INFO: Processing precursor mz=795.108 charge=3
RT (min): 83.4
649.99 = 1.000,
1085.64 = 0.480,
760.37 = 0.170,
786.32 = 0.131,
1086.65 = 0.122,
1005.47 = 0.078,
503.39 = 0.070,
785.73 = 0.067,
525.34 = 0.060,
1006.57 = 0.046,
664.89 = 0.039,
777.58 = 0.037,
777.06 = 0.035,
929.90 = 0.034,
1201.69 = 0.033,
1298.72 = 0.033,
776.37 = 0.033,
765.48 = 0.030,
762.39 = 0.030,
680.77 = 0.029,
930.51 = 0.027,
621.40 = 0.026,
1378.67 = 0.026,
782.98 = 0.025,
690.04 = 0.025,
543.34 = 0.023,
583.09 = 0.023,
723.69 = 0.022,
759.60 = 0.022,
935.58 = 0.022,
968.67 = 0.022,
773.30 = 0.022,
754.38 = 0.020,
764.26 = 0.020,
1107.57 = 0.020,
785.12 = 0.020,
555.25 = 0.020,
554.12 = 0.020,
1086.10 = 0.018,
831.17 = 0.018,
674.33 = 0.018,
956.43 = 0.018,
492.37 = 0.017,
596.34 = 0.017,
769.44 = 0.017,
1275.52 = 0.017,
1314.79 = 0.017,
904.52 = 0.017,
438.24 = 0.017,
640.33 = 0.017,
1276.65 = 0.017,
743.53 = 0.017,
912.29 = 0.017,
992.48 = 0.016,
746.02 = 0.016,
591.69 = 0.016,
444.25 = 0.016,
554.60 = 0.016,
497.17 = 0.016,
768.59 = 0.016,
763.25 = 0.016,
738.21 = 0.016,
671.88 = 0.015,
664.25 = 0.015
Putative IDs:
1) SLTTSASKPLVPPVPNTAQVTFK | 0.90
Chemical formula: C108H179N27O33
Calculated mass: 2382.3159 Da
Explained intensity: 62%
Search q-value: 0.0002
Protein: Fibronectin type-III domain-containing protein (AB1Y20_019659, A0AB34JV90)
Position in protein: 1331-1353
Protein's organism: Prymnesium parvum
Peak identities: 649.99 y12++; 1085.64 b11; 760.37 y22-H2O+++ or y22-NH3+++; 786.32 b16-H2O++; 1005.47 y9; 503.39 y9++; 1006.57 y9 13C; 1201.69 y11; 1298.72 y12; 1378.67 b14; 690.04 b14++

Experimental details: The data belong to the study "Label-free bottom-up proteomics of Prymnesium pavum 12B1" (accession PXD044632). Species: Prymnesium parvum. The sample: strain: 12B1; material: lyophilized cell pellet; extract: tryptic peptides (urea/SDS lysate). Enzymatic digestion was performed using trypsin. MS2 spectra: CID, acquired on Orbitrap Fusion. Low-resolution MS/MS; allow 0.5 m/z on fragment masses.